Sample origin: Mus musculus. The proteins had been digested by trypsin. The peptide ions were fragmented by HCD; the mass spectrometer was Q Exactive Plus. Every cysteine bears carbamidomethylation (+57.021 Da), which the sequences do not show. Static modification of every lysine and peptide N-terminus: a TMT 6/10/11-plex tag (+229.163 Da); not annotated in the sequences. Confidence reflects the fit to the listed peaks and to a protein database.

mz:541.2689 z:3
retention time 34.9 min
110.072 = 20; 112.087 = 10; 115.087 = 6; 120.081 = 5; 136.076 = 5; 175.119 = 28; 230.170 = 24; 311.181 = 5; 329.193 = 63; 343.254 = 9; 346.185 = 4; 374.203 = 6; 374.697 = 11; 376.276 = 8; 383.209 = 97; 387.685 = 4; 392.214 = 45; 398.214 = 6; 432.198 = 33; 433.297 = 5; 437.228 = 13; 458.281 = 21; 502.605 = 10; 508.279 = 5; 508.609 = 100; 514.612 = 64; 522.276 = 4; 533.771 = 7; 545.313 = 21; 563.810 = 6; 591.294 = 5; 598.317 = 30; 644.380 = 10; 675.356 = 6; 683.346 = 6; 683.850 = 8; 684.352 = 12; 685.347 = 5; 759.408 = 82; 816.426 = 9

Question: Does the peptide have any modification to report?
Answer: Yes - phosphorylation on S10.

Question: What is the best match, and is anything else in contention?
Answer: LDSVDGPGRS(ph)PGR (0.99)

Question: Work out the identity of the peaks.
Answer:
  175.119 y1
  329.193 y3
  432.198 y8(2+)
  343.254 b1
  458.281 b2
  545.313 b3
  644.380 b4
  759.408 b5
  816.426 b6
  563.810 b9(2+)
  311.181 y3-H2O
  398.214 y4-H3PO4
  383.209 y8-H3PO4(2+)
  533.771 y11-H3PO4(2+)
  598.317 b10-H3PO4(2+)
  675.356 b12-H3PO4(2+)
  508.609 p-H3PO4(3+)
  112.087 immonium R-NH3
  230.170 whole tag

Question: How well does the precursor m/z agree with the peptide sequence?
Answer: That is an error of +1.5 ppm, since the calculated m/z is 541.2681.

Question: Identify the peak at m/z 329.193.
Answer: The peak at m/z 329.193 belongs to y3, i.e. the last 3 residues (PGR), charge 1+.

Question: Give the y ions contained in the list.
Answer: y1, y3 and y8.